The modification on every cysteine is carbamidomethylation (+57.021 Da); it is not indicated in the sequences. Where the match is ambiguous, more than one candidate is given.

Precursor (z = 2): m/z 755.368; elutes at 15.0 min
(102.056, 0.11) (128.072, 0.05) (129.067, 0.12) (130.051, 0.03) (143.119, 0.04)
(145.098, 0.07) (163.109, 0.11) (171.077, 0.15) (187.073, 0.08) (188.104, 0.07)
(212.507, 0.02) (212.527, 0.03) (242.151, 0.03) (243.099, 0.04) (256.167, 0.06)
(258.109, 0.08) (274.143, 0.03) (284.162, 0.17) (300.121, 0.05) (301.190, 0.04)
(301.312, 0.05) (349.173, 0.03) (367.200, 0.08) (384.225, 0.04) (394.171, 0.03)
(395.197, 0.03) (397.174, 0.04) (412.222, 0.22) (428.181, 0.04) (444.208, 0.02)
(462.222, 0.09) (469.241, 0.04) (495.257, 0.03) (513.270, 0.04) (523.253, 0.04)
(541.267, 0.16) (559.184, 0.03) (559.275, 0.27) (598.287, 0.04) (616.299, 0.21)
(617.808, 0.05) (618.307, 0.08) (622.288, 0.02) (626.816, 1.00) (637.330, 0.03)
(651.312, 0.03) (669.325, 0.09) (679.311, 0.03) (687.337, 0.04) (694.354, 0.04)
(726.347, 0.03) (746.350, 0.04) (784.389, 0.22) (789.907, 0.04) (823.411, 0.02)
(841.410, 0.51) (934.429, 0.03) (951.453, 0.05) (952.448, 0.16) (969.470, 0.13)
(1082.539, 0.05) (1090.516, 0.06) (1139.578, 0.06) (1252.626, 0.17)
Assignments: no assignments
Matches: unknown
Measured neutral mass: 1508.721 Da

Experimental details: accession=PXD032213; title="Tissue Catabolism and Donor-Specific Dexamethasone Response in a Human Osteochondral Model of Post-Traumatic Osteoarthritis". The analysed material came from Homo sapiens. The sample was digested using trypsin. MS2 spectra: HCD, acquired on Q Exactive HF-X.